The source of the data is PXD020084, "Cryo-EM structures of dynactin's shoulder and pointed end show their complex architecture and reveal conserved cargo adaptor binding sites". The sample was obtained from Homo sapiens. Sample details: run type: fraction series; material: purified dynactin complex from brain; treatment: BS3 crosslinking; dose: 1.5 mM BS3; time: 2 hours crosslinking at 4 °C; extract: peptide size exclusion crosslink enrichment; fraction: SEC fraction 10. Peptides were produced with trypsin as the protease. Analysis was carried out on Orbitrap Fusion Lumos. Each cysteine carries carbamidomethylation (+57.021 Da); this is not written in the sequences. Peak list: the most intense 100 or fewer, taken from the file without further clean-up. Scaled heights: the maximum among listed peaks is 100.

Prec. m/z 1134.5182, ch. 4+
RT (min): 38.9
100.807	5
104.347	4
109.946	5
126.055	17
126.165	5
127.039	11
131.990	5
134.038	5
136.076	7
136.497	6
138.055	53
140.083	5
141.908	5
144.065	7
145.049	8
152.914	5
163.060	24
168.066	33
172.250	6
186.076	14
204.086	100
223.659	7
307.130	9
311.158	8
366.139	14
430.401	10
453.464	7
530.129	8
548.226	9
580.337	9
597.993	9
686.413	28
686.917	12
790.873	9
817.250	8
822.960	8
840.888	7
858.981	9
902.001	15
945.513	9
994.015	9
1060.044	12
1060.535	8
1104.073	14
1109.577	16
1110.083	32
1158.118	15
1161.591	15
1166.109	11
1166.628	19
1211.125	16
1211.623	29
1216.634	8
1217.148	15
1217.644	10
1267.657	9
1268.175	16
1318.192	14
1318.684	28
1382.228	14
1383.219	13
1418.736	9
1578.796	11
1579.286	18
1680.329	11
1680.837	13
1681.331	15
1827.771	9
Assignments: 136.076 [immonium Y], 138.055 [HexNAc fragment], 144.065 [HexNAc fragment], 168.066 [HexNAc-2H2O], 186.076 [HexNAc-H2O], 204.086 [HexNAc], 366.139 [HexHexNAc], 580.337 [y(12) 2+], 686.413 [y(14) 2+], 686.917 [y(14) 2+ iso1], 822.960 [y(17) 2+], 902.001 [y(19) 2+], 945.513 [y(20) 2+], 994.015 [y(21)-NH3 2+], 1060.044 [y(22) 2+], 1109.577 [y(23) 2+], 1110.083 [y(23) 2+ iso1], 1166.109 [y(24) 2+], 1216.634 [y(25) 2+], 1578.796 [Y0 2+], 1579.286 [Y0 2+ iso1], 1680.329 [Y1 2+], 1680.837 [Y1 2+ iso1], 1681.331 [Y1 2+ iso2]
Best candidate: YTCTAQTIVDN(HexNAc2Hex6)SSASADLVVRGPPGPPGGLR [strong, 90%]
Molecular formula: C186H304N42O86S
Calculated monoisotopic mass: 4534.0427 Da
Precursor mass error: +0.2 ppm
Share of listed intensity explained: 50%
Cleavages seen: 9 of 30
Protein match: Contactin-1 (CNTN1, Q12860)
Species: Homo sapiens
Neutral mass: 4534.044 Da
Residues whose order the peaks leave open: Y1-Q6, D10-N11, S13-A14, S15-D17, L18-V19, V20-R31